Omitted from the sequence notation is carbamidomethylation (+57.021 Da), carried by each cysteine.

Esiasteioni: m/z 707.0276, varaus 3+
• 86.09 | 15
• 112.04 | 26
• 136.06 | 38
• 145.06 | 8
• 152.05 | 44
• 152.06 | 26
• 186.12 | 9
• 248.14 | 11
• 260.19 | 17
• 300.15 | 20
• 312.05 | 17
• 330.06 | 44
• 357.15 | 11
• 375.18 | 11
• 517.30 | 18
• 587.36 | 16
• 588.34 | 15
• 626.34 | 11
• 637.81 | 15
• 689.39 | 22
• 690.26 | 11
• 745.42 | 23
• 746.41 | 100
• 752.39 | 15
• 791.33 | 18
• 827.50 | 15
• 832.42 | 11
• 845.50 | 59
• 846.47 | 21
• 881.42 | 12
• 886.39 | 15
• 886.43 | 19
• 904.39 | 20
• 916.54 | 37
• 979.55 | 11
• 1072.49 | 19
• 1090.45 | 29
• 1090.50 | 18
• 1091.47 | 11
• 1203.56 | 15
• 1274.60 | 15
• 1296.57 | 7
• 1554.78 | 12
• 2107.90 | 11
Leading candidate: SGETEDATIADLAVGTAAGQ[+0.9840]IK
Match confidence: 0.45
Alternatives: anything else (prob. 0.55)
Annotated peaks:
• 86.09 | 15 imm. L/I
• 112.04 | 26 ?
• 136.06 | 38 ?
• 145.06 | 8 ?
• 152.05 | 44 ?
• 152.06 | 26 ?
• 186.12 | 9 ?
• 248.14 | 11 ?
• 260.19 | 17 ?
• 300.15 | 20 ?
• 312.05 | 17 ?
• 330.06 | 44 ?
• 357.15 | 11 b4-H2O
• 375.18 | 11 ?
• 517.30 | 18 y5
• 587.36 | 16 ?
• 588.34 | 15 y6
• 626.34 | 11 ?
• 637.81 | 15 ?
• 689.39 | 22 y7
• 690.26 | 11 b7
• 745.42 | 23 ?
• 746.41 | 100 y8
• 752.39 | 15 ?
• 791.33 | 18 ?
• 827.50 | 15 ?
• 832.42 | 11 ?
• 845.50 | 59 ?
• 846.47 | 21 ?
• 881.42 | 12 ?
• 886.39 | 15 b9-H2O
• 886.43 | 19 ?
• 904.39 | 20 b9
• 916.54 | 37 ?
• 979.55 | 11 ?
• 1072.49 | 19 ?
• 1090.45 | 29 b11
• 1090.50 | 18 ?
• 1091.47 | 11 ?
• 1203.56 | 15 b12
• 1274.60 | 15 b13
• 1296.57 | 7 ?
• 1554.78 | 12 ?
• 2107.90 | 11 ?

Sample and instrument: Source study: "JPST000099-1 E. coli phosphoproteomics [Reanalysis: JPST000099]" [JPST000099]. Sample: Escherichia coli. The sample: extract: phosphopeptide enrichment. For digestion, trypsin was used. Spectra from TripleTOF 5600.